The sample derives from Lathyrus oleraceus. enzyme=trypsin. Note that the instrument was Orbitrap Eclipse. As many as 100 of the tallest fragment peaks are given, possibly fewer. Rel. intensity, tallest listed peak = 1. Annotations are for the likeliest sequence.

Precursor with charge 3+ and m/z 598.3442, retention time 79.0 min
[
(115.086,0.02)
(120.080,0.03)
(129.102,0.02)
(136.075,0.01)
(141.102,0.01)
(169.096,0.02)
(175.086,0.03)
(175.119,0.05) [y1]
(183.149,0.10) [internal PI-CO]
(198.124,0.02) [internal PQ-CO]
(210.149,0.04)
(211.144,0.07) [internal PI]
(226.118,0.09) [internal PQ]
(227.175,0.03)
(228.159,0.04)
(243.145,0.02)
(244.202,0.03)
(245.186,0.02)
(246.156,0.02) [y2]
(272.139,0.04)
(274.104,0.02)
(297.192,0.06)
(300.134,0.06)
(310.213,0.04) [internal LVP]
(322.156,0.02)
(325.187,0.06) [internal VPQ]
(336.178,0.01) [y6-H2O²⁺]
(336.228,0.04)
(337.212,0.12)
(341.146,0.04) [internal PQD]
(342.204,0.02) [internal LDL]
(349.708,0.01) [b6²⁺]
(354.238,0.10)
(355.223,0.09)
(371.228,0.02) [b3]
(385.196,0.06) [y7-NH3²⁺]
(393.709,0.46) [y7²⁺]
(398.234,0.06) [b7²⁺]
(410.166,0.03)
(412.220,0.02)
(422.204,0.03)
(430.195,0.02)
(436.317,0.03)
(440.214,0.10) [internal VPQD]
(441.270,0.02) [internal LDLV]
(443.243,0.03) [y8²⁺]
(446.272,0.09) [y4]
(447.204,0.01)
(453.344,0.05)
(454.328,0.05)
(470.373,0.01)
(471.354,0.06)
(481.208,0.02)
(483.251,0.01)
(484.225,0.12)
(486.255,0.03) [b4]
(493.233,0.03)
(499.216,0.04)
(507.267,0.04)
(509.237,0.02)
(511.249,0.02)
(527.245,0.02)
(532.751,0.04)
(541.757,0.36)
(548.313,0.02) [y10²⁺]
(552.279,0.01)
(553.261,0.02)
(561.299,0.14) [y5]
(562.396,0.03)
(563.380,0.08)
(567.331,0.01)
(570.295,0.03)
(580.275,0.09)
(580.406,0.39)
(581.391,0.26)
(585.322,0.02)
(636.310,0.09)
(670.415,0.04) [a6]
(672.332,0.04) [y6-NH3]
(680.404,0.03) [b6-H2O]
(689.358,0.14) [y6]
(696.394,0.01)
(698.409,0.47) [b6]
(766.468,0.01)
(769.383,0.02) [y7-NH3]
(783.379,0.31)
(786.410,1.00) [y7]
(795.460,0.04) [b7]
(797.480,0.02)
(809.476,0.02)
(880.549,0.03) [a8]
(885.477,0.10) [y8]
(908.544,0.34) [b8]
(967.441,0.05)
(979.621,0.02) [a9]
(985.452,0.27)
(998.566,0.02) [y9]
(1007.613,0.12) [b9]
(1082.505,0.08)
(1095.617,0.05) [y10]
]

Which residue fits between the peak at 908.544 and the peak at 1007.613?
Delta = 99.069; match: valine (V) (residue mass 99.068).

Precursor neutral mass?
Computed: 1792.011 Da. Method: (m/z − 1.00728) × 3.

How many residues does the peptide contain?
16 residues long.

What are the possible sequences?
KELDLVPIVPQDSIAR - 99%

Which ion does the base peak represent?
m/z 786.410 = y7; the last 7 residues (PQDSIAR), charge 1+.

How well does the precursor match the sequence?
With a calculated m/z of 598.3438, the error comes to +0.7 ppm.

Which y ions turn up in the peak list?
y1, y2, y4, y5, y6, y7, y8, y9 and y10.

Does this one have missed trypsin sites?
1 missed, following K1.